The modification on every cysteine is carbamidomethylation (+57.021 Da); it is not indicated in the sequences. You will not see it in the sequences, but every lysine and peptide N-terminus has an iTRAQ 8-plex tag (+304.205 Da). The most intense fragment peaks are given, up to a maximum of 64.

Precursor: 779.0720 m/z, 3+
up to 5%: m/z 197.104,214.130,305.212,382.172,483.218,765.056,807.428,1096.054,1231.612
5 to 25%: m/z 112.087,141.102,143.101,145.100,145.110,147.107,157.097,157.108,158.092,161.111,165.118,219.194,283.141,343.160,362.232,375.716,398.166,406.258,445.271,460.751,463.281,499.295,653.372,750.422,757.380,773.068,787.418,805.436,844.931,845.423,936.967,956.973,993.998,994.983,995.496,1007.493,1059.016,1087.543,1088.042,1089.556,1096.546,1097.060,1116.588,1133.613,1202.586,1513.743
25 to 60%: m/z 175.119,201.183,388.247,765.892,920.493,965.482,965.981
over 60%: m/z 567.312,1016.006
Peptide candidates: {"TGPSGTPGQDGRP(ox)GPPGPVGAR": 0.40, "none of these": 0.60}
Precursor neutral mass: 2334.194 Da
Peak identities:
112.087  imm R-17
157.097  int(VG)
157.108  y1-18
158.092  y1-17
175.119  y1
214.130  int(GR)
283.141  int(PGQ)
305.212  intact tag
343.160  int(PSGT)
375.716  y8^2+
398.166  int(PGQD)
406.258  b1
445.271  b2-18
460.751  y10^2+
463.281  b2
499.295  y5
567.312  y12^2+
653.372  y7
750.422  y8
757.380  y16-17^2+
765.892  y16^2+
773.068  prec-18^3+
787.418  b6-18
805.436  b6
844.931  y18^2+
920.493  y10
936.967  y20^2+
956.973  y21-17^2+
965.482  y21^2+
965.981  y21^2+ 13C
1116.588  y12-17
1133.613  y12
1202.586  b10
1231.612  y13-17
1513.743  y16-17

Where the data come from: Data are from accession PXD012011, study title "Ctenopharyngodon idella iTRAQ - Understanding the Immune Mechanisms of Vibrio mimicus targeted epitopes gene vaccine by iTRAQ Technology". Derived from Ctenopharyngodon idella. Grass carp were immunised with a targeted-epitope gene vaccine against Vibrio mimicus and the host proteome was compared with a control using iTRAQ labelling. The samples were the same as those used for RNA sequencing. Protein extraction, trypsin digestion, iTRAQ 8-plex labelling (119, 121), strong cation exchange fractionation into 12 fractions, C18 desalting, nano-LC-MS/MS. Digestion: trypsin. For these measurements the instrument was Q Exactive.